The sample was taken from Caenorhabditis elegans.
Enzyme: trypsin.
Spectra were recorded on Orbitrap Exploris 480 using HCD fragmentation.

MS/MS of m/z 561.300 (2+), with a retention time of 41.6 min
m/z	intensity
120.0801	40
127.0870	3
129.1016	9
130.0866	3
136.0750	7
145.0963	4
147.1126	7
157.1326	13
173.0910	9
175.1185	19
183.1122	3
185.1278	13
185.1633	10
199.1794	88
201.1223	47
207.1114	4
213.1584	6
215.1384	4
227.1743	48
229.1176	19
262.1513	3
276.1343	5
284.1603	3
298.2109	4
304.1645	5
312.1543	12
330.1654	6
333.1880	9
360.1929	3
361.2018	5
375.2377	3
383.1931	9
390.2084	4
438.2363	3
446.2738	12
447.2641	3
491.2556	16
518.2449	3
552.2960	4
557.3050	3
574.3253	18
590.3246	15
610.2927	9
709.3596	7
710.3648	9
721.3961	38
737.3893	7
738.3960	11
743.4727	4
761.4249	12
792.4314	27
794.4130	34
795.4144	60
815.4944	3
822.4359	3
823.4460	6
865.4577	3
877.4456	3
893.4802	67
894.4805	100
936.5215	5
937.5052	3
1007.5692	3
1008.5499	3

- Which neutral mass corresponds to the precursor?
  1120.585 Da. Working: subtract the proton mass 1.00728 from the m/z, then multiply by 2.

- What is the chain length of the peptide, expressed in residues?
  10 residues in total.

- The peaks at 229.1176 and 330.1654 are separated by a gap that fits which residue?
  The gap amounts to 101.0478; the matching residue is threonine (T) at residue mass 101.0477.

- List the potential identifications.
  DLTAFQIASR, probability 0.99

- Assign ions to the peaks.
  imm F 120.08 | y1 175.12 | a2 201.12 | b2 229.12 | y2 262.15 | b3-H2O 312.15 | b3 330.17 | y3 333.19 | y6 2+ 361.20 | b4-H2O 383.19 | y8-H2O 2+ 438.24 | y4 446.27 | parent-H2O 2+ 552.30 | y5-NH3 557.31 | y5 574.33 | y6 721.40 | y7 792.43 | y8 893.48

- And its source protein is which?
  DNA methyltransferase 1-associated protein 1 (ekl-4, A8XQE0), residues 439 to 448.

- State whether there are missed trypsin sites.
  None.

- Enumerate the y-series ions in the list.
  y1, y2, y3, y4, y5, y6, y7 and y8.